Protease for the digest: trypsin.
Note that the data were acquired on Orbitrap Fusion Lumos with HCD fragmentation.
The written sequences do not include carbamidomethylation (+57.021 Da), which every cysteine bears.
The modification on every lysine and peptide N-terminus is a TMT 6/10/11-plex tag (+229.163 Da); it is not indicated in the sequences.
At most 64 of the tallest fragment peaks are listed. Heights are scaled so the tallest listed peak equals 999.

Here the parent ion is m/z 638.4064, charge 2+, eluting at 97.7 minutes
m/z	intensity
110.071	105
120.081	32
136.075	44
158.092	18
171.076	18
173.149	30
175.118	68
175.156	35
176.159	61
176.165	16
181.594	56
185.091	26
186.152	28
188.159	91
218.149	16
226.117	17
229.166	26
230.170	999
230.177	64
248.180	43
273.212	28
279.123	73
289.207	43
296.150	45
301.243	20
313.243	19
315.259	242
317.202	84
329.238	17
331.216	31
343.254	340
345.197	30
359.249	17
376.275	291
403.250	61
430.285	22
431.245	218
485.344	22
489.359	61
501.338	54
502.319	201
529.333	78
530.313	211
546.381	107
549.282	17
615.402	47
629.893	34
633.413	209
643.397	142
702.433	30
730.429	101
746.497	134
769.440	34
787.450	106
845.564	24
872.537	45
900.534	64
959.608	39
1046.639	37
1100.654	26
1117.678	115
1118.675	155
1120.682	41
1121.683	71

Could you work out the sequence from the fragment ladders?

Since the precursor at m/z 638.4064 has charge 2+, its neutral mass is 1274.798 Da.

y ions: C-terminus first, starting mass water plus a proton (19.018):
y1 376.275: +357.257 = K(+229.16)
y2 489.359: +113.084 = L/I
y3 546.381: +57.022 = G
y4 633.413: +87.032 = S
y5 746.497: +113.084 = L/I
y6 845.564: +99.067 = V
y7 959.608: +114.044 = N
From the end of the y ladder to the whole peptide (MH+): 316.20 = S with the terminal +229.16

b series (read from the N-terminus; start 1.007, a proton):
b1 317.202: +316.195 = S with the terminal +229.16
b2 431.245: +114.043 = N
b3 530.313: +99.068 = V
b4 643.397: +113.084 = L/I
b5 730.429: +87.032 = S
b6 787.450: +57.021 = G
b7 900.534: +113.084 = L/I
(MH+ - H2O) less the final b ion: 357.26 = K(+229.16)

The peptide matched here is SNVLSGIK; its mass is calculated as 1274.796 Da. Caveat: nothing in these steps tells L from I.

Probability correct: 99%
Peak labels: {"230.170": "intact tag", "376.275": "y1", "431.245": "b2", "530.313": "b3", "633.413": "y4", "502.319": "a3", "643.397": "b4", "746.497": "y5", "546.381": "y3", "787.450": "b6", "730.429": "b5", "317.202": "b1", "900.534": "b7", "403.250": "a2", "489.359": "y2", "615.402": "y4-H2O", "872.537": "a7", "289.207": "a1", "959.608": "y7", "769.440": "b6-H2O", "629.893": "parent-NH3^2+", "702.433": "a5", "845.564": "y6", "359.249": "y1-NH3"}